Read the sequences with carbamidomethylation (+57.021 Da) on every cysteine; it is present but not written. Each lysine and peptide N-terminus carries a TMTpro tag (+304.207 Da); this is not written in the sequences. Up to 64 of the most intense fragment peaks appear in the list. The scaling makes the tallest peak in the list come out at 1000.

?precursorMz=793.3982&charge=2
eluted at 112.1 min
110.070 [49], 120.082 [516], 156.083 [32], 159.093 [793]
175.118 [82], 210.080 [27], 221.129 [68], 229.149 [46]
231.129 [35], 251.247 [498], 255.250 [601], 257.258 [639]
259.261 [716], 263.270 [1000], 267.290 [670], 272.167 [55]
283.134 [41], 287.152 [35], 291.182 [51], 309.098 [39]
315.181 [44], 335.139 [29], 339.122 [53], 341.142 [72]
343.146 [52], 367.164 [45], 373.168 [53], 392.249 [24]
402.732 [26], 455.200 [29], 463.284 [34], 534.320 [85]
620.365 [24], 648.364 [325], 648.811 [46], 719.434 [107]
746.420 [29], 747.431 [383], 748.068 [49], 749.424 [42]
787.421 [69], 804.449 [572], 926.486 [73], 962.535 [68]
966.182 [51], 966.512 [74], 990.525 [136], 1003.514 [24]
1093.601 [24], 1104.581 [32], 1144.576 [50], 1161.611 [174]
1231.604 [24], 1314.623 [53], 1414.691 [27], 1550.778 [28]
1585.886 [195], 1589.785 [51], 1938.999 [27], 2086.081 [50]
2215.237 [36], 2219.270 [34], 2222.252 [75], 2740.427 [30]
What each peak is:
| m/z | ion |
|---|---|
| 392.249 | b1 |
| 463.284 | b2 |
| 534.320 | b3 |
| 648.364 | b4 |
| 747.431 | b5 |
| 804.449 | b6 |
| 990.525 | b7 |
| 1104.581 | b8 |
| 1161.611 | b9 |
| 787.421 | b6-17 |
| 1144.576 | b9-17 |
| 1231.604 | b10-17 |
| 620.365 | a4 |
| 719.434 | a5 |
| 962.535 | a7 |
| 120.082 | imm(F) |
| 159.093 | imm(W) |
Match: SAANVGWNGSTFA
ID confidence: 99%
Mods: only the fixed ones; Molecular formula: C64[13C]7H105N17[15N]2O22; Mass error: -2.4 ppm; Matched intensity: 36%; Bonds covered: 9 of 12; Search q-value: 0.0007; Protein match: Macrophage migration inhibitory factor (Mif, G3HY08); Cleavage: one end was not made by the enzyme

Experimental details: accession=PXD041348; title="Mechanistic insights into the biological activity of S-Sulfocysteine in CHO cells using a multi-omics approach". Organism(s): Cricetulus griseus. Conditions of this sample: run type: fraction series; strain: CHO-K1 GS; material: cells; extract: tryptic peptides, high pH reversed-phase fraction; fraction: fraction 3. Protease for the digest: trypsin. The measurements were made on timsTOF Pro.